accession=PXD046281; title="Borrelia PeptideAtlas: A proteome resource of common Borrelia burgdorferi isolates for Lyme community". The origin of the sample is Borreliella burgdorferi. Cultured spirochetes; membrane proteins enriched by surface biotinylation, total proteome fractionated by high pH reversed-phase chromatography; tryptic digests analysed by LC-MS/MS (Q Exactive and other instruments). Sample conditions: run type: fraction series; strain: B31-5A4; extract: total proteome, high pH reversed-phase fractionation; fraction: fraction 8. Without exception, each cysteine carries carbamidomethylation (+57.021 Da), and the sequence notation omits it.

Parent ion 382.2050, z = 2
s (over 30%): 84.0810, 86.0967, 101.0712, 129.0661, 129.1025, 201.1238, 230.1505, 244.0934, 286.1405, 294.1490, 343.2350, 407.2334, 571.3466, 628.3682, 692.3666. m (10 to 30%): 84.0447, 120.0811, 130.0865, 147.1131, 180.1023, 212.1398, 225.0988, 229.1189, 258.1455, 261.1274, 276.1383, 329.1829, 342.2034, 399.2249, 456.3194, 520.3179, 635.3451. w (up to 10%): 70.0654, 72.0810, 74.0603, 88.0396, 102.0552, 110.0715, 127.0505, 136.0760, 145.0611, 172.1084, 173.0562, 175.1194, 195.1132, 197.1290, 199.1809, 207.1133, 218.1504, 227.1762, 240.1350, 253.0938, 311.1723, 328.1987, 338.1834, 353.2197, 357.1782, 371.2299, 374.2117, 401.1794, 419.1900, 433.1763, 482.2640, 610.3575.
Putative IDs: {"AGDIIM(+15.99)K": "99%"}
PTMs: oxidation on M6 | Elemental formula: C32H58N8O11S | Calculated monoisotopic mass: 762.3946 Da | Mass error: +1.1 ppm | Matched intensity: 81% | Precursor neutral mass: 762.395 Da | Order taken from the database: none
Peak assignments:
86.10  L/I immonium
294.15  y2
129.10  y1-H2O
129.07  b2
407.23  y3
628.37  y6-CH4SO
101.07  a2
84.08  K-NH3 immonium
230.15  y2-CH4SO
244.09  b3
692.37  y6
286.14  internal GDI
201.12  internal DI-CO
571.35  y5-CH4SO
343.24  y3-CH4SO
147.11  y1
456.32  y4-CH4SO
520.32  y4
261.13  internal IM(+15.99)
635.35  y5
229.12  internal DI
130.09  y1-NH3
329.18  a4
276.14  y2-H2O
399.22  internal GDII
342.20  internal DII
88.04  D immonium
357.18  b4
173.06  internal GD
374.21  internal IIM(+15.99)
199.18  internal II-CO
227.18  internal II
145.06  internal GD-CO